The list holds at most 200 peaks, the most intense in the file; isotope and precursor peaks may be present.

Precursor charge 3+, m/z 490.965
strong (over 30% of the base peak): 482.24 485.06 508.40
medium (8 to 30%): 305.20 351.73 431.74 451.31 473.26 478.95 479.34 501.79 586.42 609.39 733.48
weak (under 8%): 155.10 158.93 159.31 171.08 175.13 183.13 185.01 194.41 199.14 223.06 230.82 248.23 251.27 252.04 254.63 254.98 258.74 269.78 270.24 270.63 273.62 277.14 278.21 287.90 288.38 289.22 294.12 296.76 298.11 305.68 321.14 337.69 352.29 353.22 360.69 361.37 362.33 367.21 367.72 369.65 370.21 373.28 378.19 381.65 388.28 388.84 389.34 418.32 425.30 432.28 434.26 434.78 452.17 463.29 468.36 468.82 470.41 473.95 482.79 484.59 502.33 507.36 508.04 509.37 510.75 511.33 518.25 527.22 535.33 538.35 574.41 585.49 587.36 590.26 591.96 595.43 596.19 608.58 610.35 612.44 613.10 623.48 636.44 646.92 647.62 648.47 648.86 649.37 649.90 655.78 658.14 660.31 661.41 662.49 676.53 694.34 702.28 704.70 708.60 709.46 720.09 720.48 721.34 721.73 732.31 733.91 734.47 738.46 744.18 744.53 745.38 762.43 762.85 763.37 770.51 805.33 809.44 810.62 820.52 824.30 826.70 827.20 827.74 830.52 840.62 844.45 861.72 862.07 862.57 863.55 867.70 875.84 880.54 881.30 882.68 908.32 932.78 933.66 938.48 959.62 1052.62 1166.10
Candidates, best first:
1. [+304.2071]-LPAFETGK[+304.2071] 0.99
Chemical formula: C56[13C]14H113N11[15N]4O18
Backbone bonds with an ion: 7 of 7
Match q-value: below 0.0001
Protein match: Transketolase (KY5_1859, A0A291Q5W8)
Residues: 362-369
Neutral mass: 1469.873 Da
Order not fixed by the main ion series: none
Explained peaks: y3++ (305.20), b4++ (367.21), y4++ (369.65), b1 (418.32), b5++ (431.74), y1 (451.31), y1 isotope (452.17), b6-H2O++ (473.26), y6++ (478.95), b6++ (482.24), precursor-H2O+++ (485.06), b7-H2O++ (501.79), y2 (508.40), y2 isotope (509.37), b7++ (510.75), b3 (586.42), b3 isotope (587.36), y3 (609.39), y3 isotope (610.35), y4-H2O (720.48), y4-H2O isotope (721.34), b4 (733.48), b5 (862.57), b5 isotope (863.55)

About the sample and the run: The specimen is from Streptomyces formicae. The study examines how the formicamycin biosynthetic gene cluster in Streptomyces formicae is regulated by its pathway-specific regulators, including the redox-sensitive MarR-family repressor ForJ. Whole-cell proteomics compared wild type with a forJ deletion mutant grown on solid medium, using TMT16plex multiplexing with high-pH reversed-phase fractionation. Recorded for this sample: material: whole-cell biomass; medium: SFM agar; time: 5 days growth. The proteins had been digested by trypsin. The peptide ions were fragmented by CID; the mass spectrometer was Orbitrap Eclipse. The fragment scans are low resolution (about ±0.5 m/z).